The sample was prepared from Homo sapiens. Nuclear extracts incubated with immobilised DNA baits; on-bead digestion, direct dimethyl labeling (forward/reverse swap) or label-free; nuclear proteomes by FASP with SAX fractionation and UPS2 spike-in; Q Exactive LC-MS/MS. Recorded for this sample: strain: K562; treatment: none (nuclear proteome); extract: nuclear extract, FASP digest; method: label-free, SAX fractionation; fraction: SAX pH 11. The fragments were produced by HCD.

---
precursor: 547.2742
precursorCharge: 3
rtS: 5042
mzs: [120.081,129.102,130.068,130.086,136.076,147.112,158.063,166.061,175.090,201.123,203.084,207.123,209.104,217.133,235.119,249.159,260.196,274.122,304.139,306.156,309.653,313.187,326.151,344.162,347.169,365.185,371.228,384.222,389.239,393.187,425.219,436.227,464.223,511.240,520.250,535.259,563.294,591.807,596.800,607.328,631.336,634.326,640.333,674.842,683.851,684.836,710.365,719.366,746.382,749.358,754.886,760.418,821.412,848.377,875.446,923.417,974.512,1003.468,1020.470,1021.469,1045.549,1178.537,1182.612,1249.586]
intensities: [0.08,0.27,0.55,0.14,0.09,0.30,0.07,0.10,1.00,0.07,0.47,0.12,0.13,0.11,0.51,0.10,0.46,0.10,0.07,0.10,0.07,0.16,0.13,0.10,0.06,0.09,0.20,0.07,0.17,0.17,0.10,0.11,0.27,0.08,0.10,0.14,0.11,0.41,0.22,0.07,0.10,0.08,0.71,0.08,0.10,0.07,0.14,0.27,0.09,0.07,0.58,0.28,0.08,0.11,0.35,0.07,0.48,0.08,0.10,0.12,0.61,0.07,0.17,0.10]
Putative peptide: MAASPHAVDGNTVELK [0.99]
PTMs: none
Molecular formula: C69H114N20O24S
Calculated mass: 1638.8036 Da
Precursor mass error: -1.7 ppm
Matched intensity: 68%
Protein: Heterogeneous nuclear ribonucleoprotein A0 (HNRNPA0, Q13151)
Residues: 65-80
Neutral mass: 1638.801 Da
Annotation: 129.102 [y1-H2O] | 130.086 [y1-NH3] | 147.112 [y1] | 175.090 [a2] | 201.123 [internal TV] | 203.084 [b2] | 207.123 [internal PH-CO] | 209.104 [internal HA] | 235.119 [internal PH] | 260.196 [y2] | 274.122 [b3] | 306.156 [internal PHA] | 371.228 [y3-H2O] | 389.239 [y3] | 393.187 [internal ASPH] | 520.250 [internal PHAVD] | 591.807 [y11 2+] | 640.333 [y12 2+] | 674.842 [y13-H2O 2+] | 683.851 [y13 2+] | 710.365 [y14-H2O 2+] | 719.366 [y14 2+] | 754.886 [y15 2+] | 760.418 [y7] | 875.446 [y8] | 974.512 [y9] | 1045.549 [y10] | 1182.612 [y11]